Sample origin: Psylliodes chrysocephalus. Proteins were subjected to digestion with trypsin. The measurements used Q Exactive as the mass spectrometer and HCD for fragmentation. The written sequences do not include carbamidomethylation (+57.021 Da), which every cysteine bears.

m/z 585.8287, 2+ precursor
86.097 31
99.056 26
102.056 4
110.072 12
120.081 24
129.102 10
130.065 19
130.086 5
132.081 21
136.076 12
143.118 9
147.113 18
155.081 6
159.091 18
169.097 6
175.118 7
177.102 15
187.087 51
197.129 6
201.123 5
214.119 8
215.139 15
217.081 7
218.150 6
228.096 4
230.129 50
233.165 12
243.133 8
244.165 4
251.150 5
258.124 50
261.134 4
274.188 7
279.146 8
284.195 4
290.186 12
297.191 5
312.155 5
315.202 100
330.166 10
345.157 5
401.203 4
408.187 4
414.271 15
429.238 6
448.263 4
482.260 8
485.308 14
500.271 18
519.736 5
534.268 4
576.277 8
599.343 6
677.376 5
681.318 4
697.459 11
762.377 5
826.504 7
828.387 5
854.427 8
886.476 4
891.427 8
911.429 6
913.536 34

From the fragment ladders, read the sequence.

Given a precursor m/z of 585.8287 and a charge of 2+, the neutral mass equals 1169.643 Da.

For the y series, read from the C-terminus and start from water plus a proton (19.018):
y1 147.113: +128.095 = K
y2 218.150: +71.037 = A
y3 315.202: +97.052 = P
y4 414.271: +99.069 = V
y5 485.308: +71.037 = A
y7 697.459: +212.151 = maybe L/I + V; order not shown
y8 826.504: +129.045 = E
y9 913.536: +87.032 = S
How far from the last y ion to MH+? 257.11 = maybe A + W, or E + Q; order not shown

b ladder as read from the N-terminus, with a proton (1.007) as the base:
b2 258.124: +257.117 = maybe A + W, or E + Q; order not shown
b3 345.157: +87.033 = S

That gives {257.117}SE{212.151}AVPAK; these steps do not settle the rest.

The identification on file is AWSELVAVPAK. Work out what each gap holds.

- AW: calculated 257.116, observed 257.117
- LV: calculated 212.152, observed 212.151
Calculated mass 1169.644 Da; observed 1169.643 Da.

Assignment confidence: confident
What each peak is: [(147.113, "y1"), (218.150, "y2"), (315.202, "y3"), (414.271, "y4"), (485.308, "y5"), (697.459, "y7"), (826.504, "y8"), (913.536, "y9"), (258.124, "b2"), (345.157, "b3"), (129.102, "y1-H2O"), (130.086, "y1-NH3"), (201.123, "y2-NH3"), (297.191, "y3-H2O"), (448.263, "y9-H2O(2+)"), (230.129, "a2"), (169.097, "int. PA"), (197.129, "int. VP"), (215.139, "int. EL-CO"), (217.081, "int. SE"), (243.133, "int. EL"), (284.195, "int. LVA"), (312.155, "int. SEL-H2O"), (330.166, "int. SEL"), (429.238, "int. SELV"), (86.097, "imm(L/I)"), (102.056, "imm(E)"), (159.091, "imm(W)")]